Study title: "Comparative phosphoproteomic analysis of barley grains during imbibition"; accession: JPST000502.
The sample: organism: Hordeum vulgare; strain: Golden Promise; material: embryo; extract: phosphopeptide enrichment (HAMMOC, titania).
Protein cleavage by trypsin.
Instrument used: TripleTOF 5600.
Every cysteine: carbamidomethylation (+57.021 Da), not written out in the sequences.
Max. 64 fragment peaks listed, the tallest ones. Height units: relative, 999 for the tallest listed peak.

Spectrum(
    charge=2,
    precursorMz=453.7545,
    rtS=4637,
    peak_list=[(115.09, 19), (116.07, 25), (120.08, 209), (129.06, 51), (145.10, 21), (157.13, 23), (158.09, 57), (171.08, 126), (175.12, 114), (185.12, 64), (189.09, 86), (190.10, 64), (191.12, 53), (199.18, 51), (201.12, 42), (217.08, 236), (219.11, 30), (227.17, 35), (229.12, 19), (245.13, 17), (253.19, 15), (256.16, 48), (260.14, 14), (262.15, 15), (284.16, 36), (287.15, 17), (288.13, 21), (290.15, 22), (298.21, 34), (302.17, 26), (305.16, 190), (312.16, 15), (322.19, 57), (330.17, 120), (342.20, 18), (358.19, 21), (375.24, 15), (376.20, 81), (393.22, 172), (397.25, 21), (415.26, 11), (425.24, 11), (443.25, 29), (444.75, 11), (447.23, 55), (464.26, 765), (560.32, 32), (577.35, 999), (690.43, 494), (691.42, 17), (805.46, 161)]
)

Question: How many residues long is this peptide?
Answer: 8 residues long.

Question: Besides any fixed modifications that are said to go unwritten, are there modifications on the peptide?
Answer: None to report.

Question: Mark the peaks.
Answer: 175.12 (y1 +R), 322.19 (y2 +F), 393.22 (y3 +A), 464.26 (y4 +A), 577.35 (y5 +I), 690.43 (y6 +L), 217.08 (b2 +ES), 330.17 (b3 +L), 443.25 (b4 +I), 158.09 (y1-17), 305.16 (y2-17), 376.20 (y3-17), 447.23 (y4-17), 560.32 (y5-17), 312.16 (b3-18), 425.24 (b4-18), 189.09 (a2), 302.17 (a3), 444.75 (precursor-18^2), 199.18 (internal LI-28), 201.12 (internal SL), 227.17 (internal LI), 256.16 (internal IAA), 298.21 (internal LIA), 120.08 (imm F)

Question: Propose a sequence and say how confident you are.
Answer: ESLIAAFR
Certainty: almost certain, 99%
Other possibilities: none close